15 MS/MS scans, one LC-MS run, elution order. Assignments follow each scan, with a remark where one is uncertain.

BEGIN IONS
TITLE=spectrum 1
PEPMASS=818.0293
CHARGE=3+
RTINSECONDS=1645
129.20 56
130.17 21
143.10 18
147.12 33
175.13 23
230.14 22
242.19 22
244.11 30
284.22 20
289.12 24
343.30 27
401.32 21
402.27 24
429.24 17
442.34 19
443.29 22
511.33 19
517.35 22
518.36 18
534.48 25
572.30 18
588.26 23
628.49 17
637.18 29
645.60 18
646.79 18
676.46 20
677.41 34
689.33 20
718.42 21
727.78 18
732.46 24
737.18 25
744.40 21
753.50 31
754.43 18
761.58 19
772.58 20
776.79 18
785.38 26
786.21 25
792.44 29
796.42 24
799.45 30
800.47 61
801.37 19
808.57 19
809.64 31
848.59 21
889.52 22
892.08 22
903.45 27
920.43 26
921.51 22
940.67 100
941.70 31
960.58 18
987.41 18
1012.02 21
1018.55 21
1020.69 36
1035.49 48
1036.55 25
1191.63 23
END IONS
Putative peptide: LGIQC(+57.02)PSTDQC(+57.02)GVDQDC(+57.02)AGNKK as its M+1 isotope
Chance of being right: 99%
Explained intensity: 36%
Neutral mass: 2451.066 Da (M+1 peak)
Peak assignments:
| m/z | ion |
|---|---|
| 147.12 | y1 |
| 517.35 | y5 |
| 677.41 | y6 |
| 792.44 | y7 |
| 920.43 | y8 |
| 1035.49 | y9 |
| 1191.63 | y11 |
| 676.46 | y12++ |
| 848.59 | y15++ |
| 892.08 | y16++ |
| 940.67 | y17++ |
| 1020.69 | y18++ |
| 284.22 | b3 |
| 572.30 | b5 |
| 129.20 | y1-H2O |
| 903.45 | y8-NH3 |
| 143.10 | a2 |
| 429.24 | y4-NH3 or b8++ |
| 1036.55 | y9 isotope |

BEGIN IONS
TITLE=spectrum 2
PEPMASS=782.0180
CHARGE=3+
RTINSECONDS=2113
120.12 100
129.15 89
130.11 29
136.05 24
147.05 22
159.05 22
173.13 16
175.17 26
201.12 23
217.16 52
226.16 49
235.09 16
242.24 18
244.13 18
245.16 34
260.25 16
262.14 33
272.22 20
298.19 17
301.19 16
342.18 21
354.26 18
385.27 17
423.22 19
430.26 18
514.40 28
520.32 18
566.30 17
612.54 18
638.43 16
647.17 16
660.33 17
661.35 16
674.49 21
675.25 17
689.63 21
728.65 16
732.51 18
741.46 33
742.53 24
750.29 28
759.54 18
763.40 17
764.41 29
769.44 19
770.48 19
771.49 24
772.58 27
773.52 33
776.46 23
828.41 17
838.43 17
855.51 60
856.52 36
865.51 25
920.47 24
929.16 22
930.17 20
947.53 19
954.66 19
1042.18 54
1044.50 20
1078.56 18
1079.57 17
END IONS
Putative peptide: FNPQKPGC(+57.02)DEDTVNGC(+57.02)TYLK as its M+1 isotope
Chance of being right: 98%
Explained intensity: 39%
Neutral mass: 2343.032 Da (M+1 peak)
Peak assignments:
| m/z | ion |
|---|---|
| 147.05 | y1 |
| 260.25 | y2 |
| 423.22 | y3 |
| 741.46 | y6 |
| 855.51 | y7 |
| 954.66 | y8 |
| 929.16 | y16++ |
| 262.14 | b2 |
| 769.44 | b7 |
| 385.27 | b7++ |
| 1044.50 | b9 |
| 129.15 | y1-H2O |
| 242.24 | y2-H2O |
| 838.43 | y7-NH3 |
| 245.16 | b2-NH3 |
| 342.18 | b3-NH3 |
| 244.13 | b2-H2O or b4++ |
| 120.12 | imm(F) |
| 136.05 | imm(Y) |
| 856.52 | y7 isotope |

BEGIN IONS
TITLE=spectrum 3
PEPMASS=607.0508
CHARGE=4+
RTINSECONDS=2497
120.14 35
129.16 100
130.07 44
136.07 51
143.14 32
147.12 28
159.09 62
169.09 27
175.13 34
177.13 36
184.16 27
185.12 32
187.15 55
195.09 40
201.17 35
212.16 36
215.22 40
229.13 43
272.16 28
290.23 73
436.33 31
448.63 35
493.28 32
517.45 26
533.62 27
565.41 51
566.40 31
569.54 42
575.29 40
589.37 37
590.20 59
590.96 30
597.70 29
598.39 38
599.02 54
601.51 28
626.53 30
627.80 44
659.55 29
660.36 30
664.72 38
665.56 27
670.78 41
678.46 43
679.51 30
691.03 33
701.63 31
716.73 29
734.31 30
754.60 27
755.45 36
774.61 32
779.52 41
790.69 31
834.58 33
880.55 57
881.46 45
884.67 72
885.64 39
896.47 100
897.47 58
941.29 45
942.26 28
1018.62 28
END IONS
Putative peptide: NNWEITSAKEDAGKTTLEFNR as its M+1 isotope
Chance of being right: 99%
Explained intensity: 28%
Source protein: DOMON domain-containing protein (A0A913WZZ9)
Neutral mass: 2424.174 Da (M+1 peak)
Peak assignments:
| m/z | ion |
|---|---|
| 175.13 | y1 |
| 436.33 | y3 |
| 565.41 | y4 |
| 678.46 | y5 |
| 779.52 | y6 |
| 880.55 | y7 |
| 533.62 | y9++ |
| 626.53 | y11++ |
| 691.03 | y12++ |
| 790.69 | y14++ |
| 884.67 | y16++ |
| 941.29 | y17++ |
| 229.13 | b2 |
| 272.16 | y2-NH3 |
| 660.36 | y5-H2O |
| 201.17 | a2 |
| 120.14 | imm(F) |
| 159.09 | imm(W) |

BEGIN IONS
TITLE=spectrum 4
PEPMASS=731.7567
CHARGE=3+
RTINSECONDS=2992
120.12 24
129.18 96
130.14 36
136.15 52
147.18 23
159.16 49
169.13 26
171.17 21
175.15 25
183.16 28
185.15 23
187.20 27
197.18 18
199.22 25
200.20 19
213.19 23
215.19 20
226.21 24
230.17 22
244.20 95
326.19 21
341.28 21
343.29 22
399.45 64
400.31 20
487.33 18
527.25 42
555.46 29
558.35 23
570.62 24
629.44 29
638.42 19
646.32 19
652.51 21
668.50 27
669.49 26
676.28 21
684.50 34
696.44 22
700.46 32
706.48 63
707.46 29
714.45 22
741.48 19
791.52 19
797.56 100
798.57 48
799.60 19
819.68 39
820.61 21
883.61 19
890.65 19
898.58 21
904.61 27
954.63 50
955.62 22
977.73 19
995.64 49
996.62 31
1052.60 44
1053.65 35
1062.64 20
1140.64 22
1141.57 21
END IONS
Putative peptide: KDVLVITGGAWGPTPAAAALRK as its M+1 isotope
Chance of being right: 99%
Explained intensity: 54%
Source protein: Uncharacterized protein (A0A913YK56)
Neutral mass: 2192.248 Da (M+1 peak)
Peak assignments:
| m/z | ion |
|---|---|
| 147.18 | y1 |
| 487.33 | y4 |
| 558.35 | y5 |
| 629.44 | y6 |
| 700.46 | y7 |
| 797.56 | y8 |
| 399.45 | y8++ |
| 898.58 | y9 |
| 995.64 | y10 |
| 1052.60 | y11 |
| 527.25 | y11++ |
| 819.68 | y17++ |
| 244.20 | b2 |
| 343.29 | b3 |
| 555.46 | b5 |
| 668.50 | b6 |
| 883.61 | b9 |
| 954.63 | b10 |
| 1140.64 | b11 |
| 129.18 | y1-H2O |
| 226.21 | b2-H2O |
| 326.19 | b3-NH3 |
| 159.16 | imm(W) |
| 798.57 | y8 isotope |
| 955.62 | b10 isotope |
| 996.62 | y10 isotope |
| 1053.65 | y11 isotope |

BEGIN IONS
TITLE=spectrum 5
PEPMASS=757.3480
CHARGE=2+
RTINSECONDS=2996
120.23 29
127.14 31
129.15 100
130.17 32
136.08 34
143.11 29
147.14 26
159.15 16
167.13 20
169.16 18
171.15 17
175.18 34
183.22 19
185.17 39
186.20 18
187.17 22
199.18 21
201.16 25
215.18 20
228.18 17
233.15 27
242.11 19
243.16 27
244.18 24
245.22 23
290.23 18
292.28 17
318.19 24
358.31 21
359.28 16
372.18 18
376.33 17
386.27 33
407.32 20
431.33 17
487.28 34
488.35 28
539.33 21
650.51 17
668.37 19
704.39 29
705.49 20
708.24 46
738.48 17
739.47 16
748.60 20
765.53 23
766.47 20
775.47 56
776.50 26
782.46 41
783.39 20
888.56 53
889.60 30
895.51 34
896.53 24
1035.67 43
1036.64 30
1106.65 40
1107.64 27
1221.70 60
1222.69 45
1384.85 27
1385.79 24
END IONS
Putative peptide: EMEDLLNEYQTK as its M+1 isotope
Chance of being right: 99%
Explained intensity: 26%
Source protein: Uncharacterized protein (A0A913WWE5)
Neutral mass: 1512.681 Da (M+1 peak)
Peak assignments:
| m/z | ion |
|---|---|
| 147.14 | y1 |
| 376.33 | y3 |
| 539.33 | y4 |
| 668.37 | y5 |
| 782.46 | y6 |
| 895.51 | y7 |
| 129.15 | y1-H2O |
| 358.31 | y3-H2O |
| 243.16 | b2-H2O |
| 372.18 | b3-H2O |
| 487.28 | b4-H2O |
| 233.15 | a2 |
| 136.08 | imm(Y) |
| 783.39 | y6 isotope |
| 896.53 | y7 isotope |

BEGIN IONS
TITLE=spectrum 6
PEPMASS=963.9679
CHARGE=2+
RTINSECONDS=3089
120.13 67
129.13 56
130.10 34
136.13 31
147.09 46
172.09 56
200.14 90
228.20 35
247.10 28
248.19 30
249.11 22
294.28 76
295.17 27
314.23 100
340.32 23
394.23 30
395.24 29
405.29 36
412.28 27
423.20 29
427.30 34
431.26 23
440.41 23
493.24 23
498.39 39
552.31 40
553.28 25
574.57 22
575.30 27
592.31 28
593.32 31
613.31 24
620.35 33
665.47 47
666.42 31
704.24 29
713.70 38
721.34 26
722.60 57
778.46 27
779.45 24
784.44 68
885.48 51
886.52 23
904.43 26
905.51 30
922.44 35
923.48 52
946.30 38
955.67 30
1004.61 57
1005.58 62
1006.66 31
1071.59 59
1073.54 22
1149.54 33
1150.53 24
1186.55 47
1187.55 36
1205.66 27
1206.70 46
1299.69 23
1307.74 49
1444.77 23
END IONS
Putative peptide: YTFAHTSNPELLEEFK as its M+1 isotope
Chance of being right: 85%
Lower-ranked matches: YTFAHTSN(+0.98)PELLEEFK - 10%
The extra dalton could be deamidation or an isotope peak.
Explained intensity: 34%
Source protein: Protein disulfide-isomerase (A0A913YKW8)
Neutral mass: 1925.921 Da (M+1 peak)
Peak assignments, taking the likeliest candidate:
| m/z | ion |
|---|---|
| 147.09 | y1 |
| 294.28 | y2 |
| 423.20 | y3 |
| 552.31 | y4 |
| 665.47 | y5 |
| 778.46 | y6 |
| 1004.61 | y8 |
| 1205.66 | y10 |
| 722.60 | y12++ |
| 412.28 | b3 |
| 620.35 | b5 |
| 721.34 | b6 |
| 922.44 | b8 |
| 129.13 | y1-H2O |
| 247.10 | b2-H2O |
| 248.19 | b2-NH3 |
| 394.23 | b3-H2O |
| 904.43 | b8-H2O |
| 905.51 | b8-NH3 |
| 592.31 | a5 |
| 120.13 | imm(F) |

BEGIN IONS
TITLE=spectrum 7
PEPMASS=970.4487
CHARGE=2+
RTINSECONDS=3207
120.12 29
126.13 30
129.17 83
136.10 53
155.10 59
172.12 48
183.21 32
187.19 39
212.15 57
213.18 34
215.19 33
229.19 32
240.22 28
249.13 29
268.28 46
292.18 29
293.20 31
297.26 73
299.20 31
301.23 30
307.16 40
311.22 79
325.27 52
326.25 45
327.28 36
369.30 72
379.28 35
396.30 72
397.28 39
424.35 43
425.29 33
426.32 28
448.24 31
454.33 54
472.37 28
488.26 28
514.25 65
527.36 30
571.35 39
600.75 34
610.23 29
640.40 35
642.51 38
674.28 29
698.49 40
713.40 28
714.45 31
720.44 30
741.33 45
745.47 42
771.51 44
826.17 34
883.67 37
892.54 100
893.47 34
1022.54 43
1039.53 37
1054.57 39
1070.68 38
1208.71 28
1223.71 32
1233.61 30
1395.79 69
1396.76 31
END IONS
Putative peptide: VGPGLGEYQFD(+57.02)KETLDD
Chance of being right: 35%
Neutral mass: 1938.883 Da
Peak assignments:
| m/z | ion |
|---|---|
| 249.13 | y2 |
| 720.44 | y6 |
| 892.54 | y7 |
| 1039.53 | y8 |
| 311.22 | b4 |
| 424.35 | b5 |
| 610.23 | b7 |
| 293.20 | b4-H2O |
| 129.17 | a2 |
| 120.12 | imm(F) |
| 136.10 | imm(Y) |
| 893.47 | y7 isotope |

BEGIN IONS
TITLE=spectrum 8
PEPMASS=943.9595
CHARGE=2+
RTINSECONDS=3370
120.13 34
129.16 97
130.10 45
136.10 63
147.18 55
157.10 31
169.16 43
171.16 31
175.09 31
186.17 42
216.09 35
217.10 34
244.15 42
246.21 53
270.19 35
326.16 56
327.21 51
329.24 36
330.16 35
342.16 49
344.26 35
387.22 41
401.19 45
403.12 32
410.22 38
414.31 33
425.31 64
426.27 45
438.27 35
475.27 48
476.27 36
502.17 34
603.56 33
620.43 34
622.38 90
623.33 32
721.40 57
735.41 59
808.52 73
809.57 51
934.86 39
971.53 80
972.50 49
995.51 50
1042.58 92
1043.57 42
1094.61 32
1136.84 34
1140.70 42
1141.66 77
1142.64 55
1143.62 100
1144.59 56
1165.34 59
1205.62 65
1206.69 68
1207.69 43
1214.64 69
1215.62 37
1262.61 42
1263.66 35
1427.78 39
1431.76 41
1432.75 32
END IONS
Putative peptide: LGVGQGC(+57.02)ATAYSVFNDVK as its M+1 isotope
Chance of being right: 99%
Explained intensity: 43%
Source protein: PrdX deacylase domain-containing protein 1 (A0A913XK83)
Neutral mass: 1885.904 Da (M+1 peak)
Peak assignments:
| m/z | ion |
|---|---|
| 147.18 | y1 |
| 246.21 | y2 |
| 475.27 | y4 |
| 622.38 | y5 |
| 721.40 | y6 |
| 808.52 | y7 |
| 971.53 | y8 |
| 1042.58 | y9 |
| 1143.62 | y10 |
| 1214.64 | y11 |
| 1431.76 | y13 |
| 171.16 | b2 |
| 270.19 | b3 |
| 129.16 | y1-H2O |
| 438.27 | b5-NH3 |
| 934.86 | precursor-H2O++ |
| 120.13 | imm(F) |
| 136.10 | imm(Y) |
| 623.33 | y5 isotope |
| 972.50 | y8 isotope |
| 1043.57 | y9 isotope |
| 1144.59 | y10 isotope |
| 1215.62 | y11 isotope |
| 1432.75 | y13 isotope |

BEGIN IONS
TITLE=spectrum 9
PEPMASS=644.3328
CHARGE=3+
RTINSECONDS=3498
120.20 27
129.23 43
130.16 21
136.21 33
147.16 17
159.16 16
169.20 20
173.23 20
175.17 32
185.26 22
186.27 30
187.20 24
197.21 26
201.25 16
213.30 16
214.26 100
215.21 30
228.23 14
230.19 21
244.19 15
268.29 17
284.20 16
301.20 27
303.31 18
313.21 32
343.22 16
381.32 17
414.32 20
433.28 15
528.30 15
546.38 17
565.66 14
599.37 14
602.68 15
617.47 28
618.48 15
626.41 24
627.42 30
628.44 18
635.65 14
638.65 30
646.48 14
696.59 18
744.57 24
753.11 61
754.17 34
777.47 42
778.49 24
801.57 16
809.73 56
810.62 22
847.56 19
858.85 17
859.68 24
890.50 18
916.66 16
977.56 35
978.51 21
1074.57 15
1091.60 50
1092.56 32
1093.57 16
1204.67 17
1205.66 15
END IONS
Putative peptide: VNVLNDALNSIC(+57.02)NAEKR as its M+1 isotope
Chance of being right: 99%
Explained intensity: 50%
Source protein: Uncharacterized protein (A0A913XZU8)
Neutral mass: 1929.977 Da (M+1 peak)
Peak assignments:
| m/z | ion |
|---|---|
| 175.17 | y1 |
| 303.31 | y2 |
| 617.47 | y5 |
| 777.47 | y6 |
| 890.50 | y7 |
| 977.56 | y8 |
| 1091.60 | y9 |
| 546.38 | y9++ |
| 1204.67 | y10 |
| 638.65 | y11++ |
| 753.11 | y13++ |
| 809.73 | y14++ |
| 214.26 | b2 |
| 313.21 | b3 |
| 414.32 | y3-H2O |
| 599.37 | y5-H2O |
| 1074.57 | y9-NH3 |
| 197.21 | b2-NH3 |
| 186.27 | a2 |
| 627.42 | a6 |
| 618.48 | y5 isotope |
| 778.49 | y6 isotope |
| 978.51 | y8 isotope |
| 1092.56 | y9 isotope |
| 1205.66 | y10 isotope |

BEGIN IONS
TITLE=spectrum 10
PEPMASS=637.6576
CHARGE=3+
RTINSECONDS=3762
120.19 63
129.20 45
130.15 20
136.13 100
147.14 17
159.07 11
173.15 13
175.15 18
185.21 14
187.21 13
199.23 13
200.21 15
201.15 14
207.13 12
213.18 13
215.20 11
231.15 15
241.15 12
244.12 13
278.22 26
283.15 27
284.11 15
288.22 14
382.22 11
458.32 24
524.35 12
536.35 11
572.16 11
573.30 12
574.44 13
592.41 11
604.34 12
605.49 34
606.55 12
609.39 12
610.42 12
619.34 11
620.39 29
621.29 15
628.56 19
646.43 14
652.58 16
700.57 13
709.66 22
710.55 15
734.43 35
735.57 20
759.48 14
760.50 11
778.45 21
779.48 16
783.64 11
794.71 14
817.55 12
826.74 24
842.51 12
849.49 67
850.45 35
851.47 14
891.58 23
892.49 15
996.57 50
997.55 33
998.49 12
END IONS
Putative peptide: EESFNGVIKM(+15.99)GEELLAK as its M+1 isotope
Chance of being right: 98%
Explained intensity: 21%
Neutral mass: 1909.951 Da (M+1 peak)
Peak assignments:
| m/z | ion |
|---|---|
| 147.14 | y1 |
| 573.30 | y5 |
| 759.48 | y7 |
| 574.44 | y10++ |
| 652.58 | y12++ |
| 709.66 | y13++ |
| 826.74 | y15++ |
| 129.20 | y1-H2O |
| 200.21 | y2-H2O |
| 241.15 | b2-H2O |
| 231.15 | a2 |
| 120.19 | imm(F) |

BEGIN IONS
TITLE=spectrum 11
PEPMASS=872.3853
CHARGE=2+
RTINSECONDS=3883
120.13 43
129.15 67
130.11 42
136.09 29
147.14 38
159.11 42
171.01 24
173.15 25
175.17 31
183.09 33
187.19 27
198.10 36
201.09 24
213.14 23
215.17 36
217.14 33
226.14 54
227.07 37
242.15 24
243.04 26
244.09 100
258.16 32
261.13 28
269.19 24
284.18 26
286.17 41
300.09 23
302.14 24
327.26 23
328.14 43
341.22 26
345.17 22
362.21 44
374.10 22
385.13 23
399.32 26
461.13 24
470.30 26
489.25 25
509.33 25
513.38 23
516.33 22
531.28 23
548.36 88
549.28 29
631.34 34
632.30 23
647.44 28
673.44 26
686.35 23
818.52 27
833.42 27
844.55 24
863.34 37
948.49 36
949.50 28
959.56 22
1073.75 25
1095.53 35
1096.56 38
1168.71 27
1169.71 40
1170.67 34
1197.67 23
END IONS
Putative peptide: QDTSDTFDWVWNTK as its M+1 isotope
Chance of being right: 98%
Explained intensity: 41%
Source protein: Uncharacterized protein (A0A913XHJ1)
Neutral mass: 1742.756 Da (M+1 peak)
Peak assignments:
| m/z | ion |
|---|---|
| 147.14 | y1 |
| 362.21 | y3 |
| 548.36 | y4 |
| 647.44 | y5 |
| 833.42 | y6 |
| 948.49 | y7 |
| 1095.53 | y8 |
| 244.09 | b2 |
| 345.17 | b3 |
| 1096.56 | b9 |
| 129.15 | y1-H2O |
| 531.28 | y4-NH3 |
| 226.14 | b2-H2O |
| 327.26 | b3-H2O |
| 328.14 | b3-NH3 |
| 631.34 | b6-NH3 |
| 120.13 | imm(F) |
| 159.11 | imm(W) |
| 549.28 | y4 isotope |
| 949.50 | y7 isotope |

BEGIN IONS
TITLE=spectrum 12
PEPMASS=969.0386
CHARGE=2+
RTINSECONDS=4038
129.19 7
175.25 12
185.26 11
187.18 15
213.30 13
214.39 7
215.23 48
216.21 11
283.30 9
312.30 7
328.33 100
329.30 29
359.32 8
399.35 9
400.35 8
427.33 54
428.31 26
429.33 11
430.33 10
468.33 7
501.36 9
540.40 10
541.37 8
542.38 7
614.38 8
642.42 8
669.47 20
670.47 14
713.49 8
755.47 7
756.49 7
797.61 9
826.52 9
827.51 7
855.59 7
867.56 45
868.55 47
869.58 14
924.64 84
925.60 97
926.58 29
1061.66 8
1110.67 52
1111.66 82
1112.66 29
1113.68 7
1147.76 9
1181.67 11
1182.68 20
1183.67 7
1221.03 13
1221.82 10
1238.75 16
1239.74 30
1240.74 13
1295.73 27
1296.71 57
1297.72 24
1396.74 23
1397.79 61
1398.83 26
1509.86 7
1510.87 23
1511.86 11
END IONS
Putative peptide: DVLVITGGAWGPTPAAAALR as its M+1 isotope
Chance of being right: 99%
Explained intensity: 43%
Source protein: Uncharacterized protein (A0A913YK56)
Neutral mass: 1936.063 Da (M+1 peak)
Peak assignments:
| m/z | ion |
|---|---|
| 175.25 | y1 |
| 359.32 | y3 |
| 430.33 | y4 |
| 501.36 | y5 |
| 669.47 | y7 |
| 867.56 | y9 |
| 924.64 | y10 |
| 1110.67 | y11 |
| 1181.67 | y12 |
| 1238.75 | y13 |
| 1295.73 | y14 |
| 1396.74 | y15 |
| 1509.86 | y16 |
| 215.23 | b2 |
| 328.33 | b3 |
| 427.33 | b4 |
| 540.40 | b5 |
| 755.47 | b8 |
| 826.52 | b9 |
| 187.18 | a2 |
| 399.35 | a4 |
| 1239.74 | a13 |

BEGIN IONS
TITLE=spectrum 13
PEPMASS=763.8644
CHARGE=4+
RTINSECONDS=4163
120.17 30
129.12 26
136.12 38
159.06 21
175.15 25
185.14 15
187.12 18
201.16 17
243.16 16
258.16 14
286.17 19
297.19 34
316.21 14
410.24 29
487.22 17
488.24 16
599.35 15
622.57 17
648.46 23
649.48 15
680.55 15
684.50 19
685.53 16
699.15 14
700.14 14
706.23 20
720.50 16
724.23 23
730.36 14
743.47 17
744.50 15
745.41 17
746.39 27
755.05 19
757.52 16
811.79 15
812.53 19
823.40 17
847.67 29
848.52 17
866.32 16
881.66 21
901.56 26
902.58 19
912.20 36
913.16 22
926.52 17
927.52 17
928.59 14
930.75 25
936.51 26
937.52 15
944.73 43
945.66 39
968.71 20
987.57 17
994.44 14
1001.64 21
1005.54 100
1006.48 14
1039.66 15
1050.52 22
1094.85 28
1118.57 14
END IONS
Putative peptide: GMSVTC(+57.02)TSEYIEAVIDTSVHKDLQPDR as its M+1 isotope
Chance of being right: 65%
Neutral mass: 3051.428 Da (M+1 peak)
Peak assignments:
| m/z | ion |
|---|---|
| 175.15 | y1 |
| 743.47 | y6 |
| 648.46 | y11++ |
| 811.79 | y14++ |
| 847.67 | y15++ |
| 912.20 | y16++ |
| 968.71 | y17++ |
| 1050.52 | y18++ |
| 258.16 | b3-H2O or y4++ |
| 136.12 | imm(Y) |

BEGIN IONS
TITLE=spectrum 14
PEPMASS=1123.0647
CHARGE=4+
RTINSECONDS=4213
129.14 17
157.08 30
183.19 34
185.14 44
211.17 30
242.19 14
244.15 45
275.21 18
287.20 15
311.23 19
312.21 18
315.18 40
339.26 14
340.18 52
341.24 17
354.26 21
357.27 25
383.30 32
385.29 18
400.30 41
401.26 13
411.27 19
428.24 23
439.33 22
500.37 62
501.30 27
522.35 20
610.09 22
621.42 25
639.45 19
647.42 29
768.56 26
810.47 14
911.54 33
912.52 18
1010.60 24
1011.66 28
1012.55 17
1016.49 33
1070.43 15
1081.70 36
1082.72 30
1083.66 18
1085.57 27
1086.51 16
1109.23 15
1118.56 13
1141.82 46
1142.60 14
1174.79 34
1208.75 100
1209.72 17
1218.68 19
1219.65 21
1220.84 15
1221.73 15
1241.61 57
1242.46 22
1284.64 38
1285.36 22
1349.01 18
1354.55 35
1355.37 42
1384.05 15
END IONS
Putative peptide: LAGDAPLEVTVVDELNSPVKC(+57.02)DIEEEEFGLHAVTYFPQKK as its M+2 isotope
Chance of being right: 90%
Explained intensity: 36%
Neutral mass: 4488.230 Da (M+2 peak)
Peak assignments:
| m/z | ion |
|---|---|
| 275.21 | y2 |
| 500.37 | y4 |
| 647.42 | y5 |
| 810.47 | y6 |
| 911.54 | y7 |
| 1010.60 | y8 |
| 1081.70 | y9 |
| 1218.68 | y10 |
| 610.09 | y10++ |
| 768.56 | y13++ |
| 1284.64 | y21++ |
| 185.14 | b2 |
| 242.19 | b3 |
| 357.27 | b4 |
| 428.24 | b5 |
| 129.14 | y1-H2O |
| 385.29 | y3-H2O |
| 339.26 | b4-H2O |
| 157.08 | a2 |
| 400.30 | a5 |
| 501.30 | y4 isotope |
| 912.52 | y7 isotope |
| 1082.72 | y9 isotope |

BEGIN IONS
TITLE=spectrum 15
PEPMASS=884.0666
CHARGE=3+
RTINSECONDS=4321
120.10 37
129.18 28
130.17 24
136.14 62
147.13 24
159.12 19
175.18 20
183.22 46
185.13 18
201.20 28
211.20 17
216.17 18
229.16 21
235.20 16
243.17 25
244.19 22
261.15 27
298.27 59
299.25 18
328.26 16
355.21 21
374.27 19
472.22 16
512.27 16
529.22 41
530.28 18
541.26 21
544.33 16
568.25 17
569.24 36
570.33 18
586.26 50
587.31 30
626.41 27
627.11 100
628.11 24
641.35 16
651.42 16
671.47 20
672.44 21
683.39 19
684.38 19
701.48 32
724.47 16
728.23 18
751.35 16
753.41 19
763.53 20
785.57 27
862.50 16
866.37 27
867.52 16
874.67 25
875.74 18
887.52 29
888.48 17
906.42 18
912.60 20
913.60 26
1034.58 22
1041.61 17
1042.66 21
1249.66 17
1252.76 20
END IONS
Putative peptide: YNTADEDNYSQVTNFWNNVLNK as its M+1 isotope
Chance of being right: 90%
Explained intensity: 27%
Source protein: Catalase (A0A913WTG8)
Neutral mass: 2649.178 Da (M+1 peak)
Peak assignments:
| m/z | ion |
|---|---|
| 147.13 | y1 |
| 261.15 | y2 |
| 374.27 | y3 |
| 701.48 | y6 |
| 887.52 | y7 |
| 1034.58 | y8 |
| 1249.66 | y10 |
| 651.42 | b11++ |
| 751.35 | b13++ |
| 129.18 | y1-H2O |
| 243.17 | y2-H2O |
| 683.39 | y6-H2O |
| 684.38 | y6-NH3 |
| 120.10 | imm(F) |
| 136.14 | imm(Y) |
| 159.12 | imm(W) |
| 888.48 | y7 isotope |

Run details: The sample was prepared from Exaiptasia diaphana. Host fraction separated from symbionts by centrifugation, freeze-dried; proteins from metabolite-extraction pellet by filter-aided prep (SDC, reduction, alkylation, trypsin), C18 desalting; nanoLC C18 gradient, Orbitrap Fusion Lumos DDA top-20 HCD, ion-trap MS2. Sample conditions: material: host tissue fraction (symbionts removed). The digest was prepared with trypsin. The instrument was Orbitrap Fusion Lumos, and the fragmentation method was HCD. Fragment m/z values are accurate only to about 0.5.